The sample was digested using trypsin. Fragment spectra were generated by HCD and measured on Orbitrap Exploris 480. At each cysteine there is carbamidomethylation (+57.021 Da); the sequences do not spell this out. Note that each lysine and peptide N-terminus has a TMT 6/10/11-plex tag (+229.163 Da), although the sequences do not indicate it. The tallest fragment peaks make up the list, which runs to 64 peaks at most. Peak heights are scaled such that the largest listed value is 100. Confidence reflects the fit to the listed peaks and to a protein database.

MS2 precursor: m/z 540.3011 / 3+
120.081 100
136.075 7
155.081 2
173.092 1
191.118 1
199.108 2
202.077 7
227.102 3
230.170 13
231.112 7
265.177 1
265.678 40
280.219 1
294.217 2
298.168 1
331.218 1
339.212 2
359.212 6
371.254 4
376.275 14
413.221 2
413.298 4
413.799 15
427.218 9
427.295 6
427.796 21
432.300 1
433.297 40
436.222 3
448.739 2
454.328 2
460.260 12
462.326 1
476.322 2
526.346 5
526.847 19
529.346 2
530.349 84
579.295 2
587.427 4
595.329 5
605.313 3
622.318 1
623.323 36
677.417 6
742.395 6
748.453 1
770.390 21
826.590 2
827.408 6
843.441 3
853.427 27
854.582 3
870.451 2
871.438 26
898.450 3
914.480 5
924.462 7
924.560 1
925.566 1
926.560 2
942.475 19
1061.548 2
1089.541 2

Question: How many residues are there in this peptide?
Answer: 10 residues long.

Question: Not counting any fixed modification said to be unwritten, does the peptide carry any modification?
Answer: Negative.

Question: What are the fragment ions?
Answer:
mz,ion
376.275,y1 +K
433.297,y2 +G
530.349,y3 +P
265.678,y3++
677.417,y4 +F
339.212,y4++
748.453,y5 +A
359.212,b1 +E
460.260,b2 +T
623.323,b3 +Y
770.390,b4 +F
871.438,b5 +T
942.475,b6 +A
1089.541,b7 +F
605.313,b3-H2O
853.427,b5-H2O
924.462,b6-H2O
331.218,a1
595.329,a3
742.395,a4
843.441,a5
914.480,a6
1061.548,a7
155.081,internal-PG
173.092,internal-TA
120.081,immonium F
136.075,immonium Y
230.170,whole tag

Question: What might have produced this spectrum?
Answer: ETYFTAFPGK
P(correct): 0.99

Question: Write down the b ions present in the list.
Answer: b1, b2, b3, b4, b5, b6 and b7.

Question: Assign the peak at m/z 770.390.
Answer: m/z: 770.390 | Ion: b4 | Description: the first 4 residues (ETYF), charge 1+

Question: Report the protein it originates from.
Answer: Acetate--CoA ligase (acs, A0AAD0YT04, Chryseobacterium indologenes), residues 473 to 482 (other genes whose proteins hold it: 3).